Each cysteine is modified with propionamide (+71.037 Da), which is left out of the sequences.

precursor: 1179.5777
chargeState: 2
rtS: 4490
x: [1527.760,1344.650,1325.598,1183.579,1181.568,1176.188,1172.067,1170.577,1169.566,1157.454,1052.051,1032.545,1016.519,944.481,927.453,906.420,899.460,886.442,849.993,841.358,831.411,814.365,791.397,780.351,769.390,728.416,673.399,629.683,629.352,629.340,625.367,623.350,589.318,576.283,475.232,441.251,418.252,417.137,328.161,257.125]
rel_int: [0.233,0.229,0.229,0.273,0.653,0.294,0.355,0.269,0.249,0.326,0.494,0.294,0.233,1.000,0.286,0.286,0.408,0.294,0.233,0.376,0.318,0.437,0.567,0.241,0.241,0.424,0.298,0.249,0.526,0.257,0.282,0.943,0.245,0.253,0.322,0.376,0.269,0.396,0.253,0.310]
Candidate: GAQAIFNELPCEYVEPHELK
How sure: 90%
Other possibilities: none
PTMs: only the fixed ones; Formula: C106H160N26O33S; Precursor error: +2.0 ppm; Intensity explained: 33%; Bond coverage: 7 of 19; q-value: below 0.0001
Peak annotations:
257.13 → b3
328.16 → b4
441.25 → b5
623.35 → y5
814.37 → b8-NH3
831.41 → b8
927.45 → b9-NH3
944.48 → b9
1170.58 → p-H2O²⁺
1344.65 → b12
1527.76 → y12

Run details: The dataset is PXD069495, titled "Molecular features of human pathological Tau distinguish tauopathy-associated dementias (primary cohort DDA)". Biological source: Homo sapiens. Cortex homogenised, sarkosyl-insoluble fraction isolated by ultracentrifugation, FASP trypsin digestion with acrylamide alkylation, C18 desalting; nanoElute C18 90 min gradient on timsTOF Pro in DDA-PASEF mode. Conditions of this sample: material: cerebral cortex; clinical group: chronic traumatic encephalopathy; extract: sarkosyl-insoluble fraction. Digestion of the proteins employed trypsin. Data were collected on timsTOF Pro.